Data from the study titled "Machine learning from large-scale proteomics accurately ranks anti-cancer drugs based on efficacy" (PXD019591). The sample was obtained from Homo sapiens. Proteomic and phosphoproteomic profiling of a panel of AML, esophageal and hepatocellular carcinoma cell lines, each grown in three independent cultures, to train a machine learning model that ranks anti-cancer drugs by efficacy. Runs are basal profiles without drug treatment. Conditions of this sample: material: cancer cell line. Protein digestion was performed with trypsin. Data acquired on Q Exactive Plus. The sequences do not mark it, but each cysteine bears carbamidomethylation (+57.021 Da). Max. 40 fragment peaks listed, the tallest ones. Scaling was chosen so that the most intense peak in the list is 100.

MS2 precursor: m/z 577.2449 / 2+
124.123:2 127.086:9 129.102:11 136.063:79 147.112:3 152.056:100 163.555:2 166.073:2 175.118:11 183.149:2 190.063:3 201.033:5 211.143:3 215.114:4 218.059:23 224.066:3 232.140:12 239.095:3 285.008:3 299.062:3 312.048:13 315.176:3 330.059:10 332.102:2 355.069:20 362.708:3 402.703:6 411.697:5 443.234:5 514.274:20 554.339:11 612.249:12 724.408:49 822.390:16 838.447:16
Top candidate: GCNPLAQT(+79.97)GR - almost certain
Mods: phosphorylation on T8
Elemental formula: C42H73N16O18PS
Monoisotopic mass: 1152.4747 Da
Protein match: Rhophilin-2 (RHPN2, Q8IUC4)
Residues: 24-33
Species: Homo sapiens
Precursor neutral mass: 1152.475 Da
Peak identities:
175.118	y(1)
190.063	a(2)
215.114	y(2)-NH3
218.059	b(2)
232.140	y(2)
315.176	y(3)-H3PO4
332.102	b(3)
362.708	y(7)-H3PO4²⁺
411.697	y(7)²⁺
443.234	y(4)-H3PO4
514.274	y(5)-H3PO4
612.249	y(5)
724.408	y(7)-H3PO4
822.390	y(7)
838.447	y(8)-H3PO4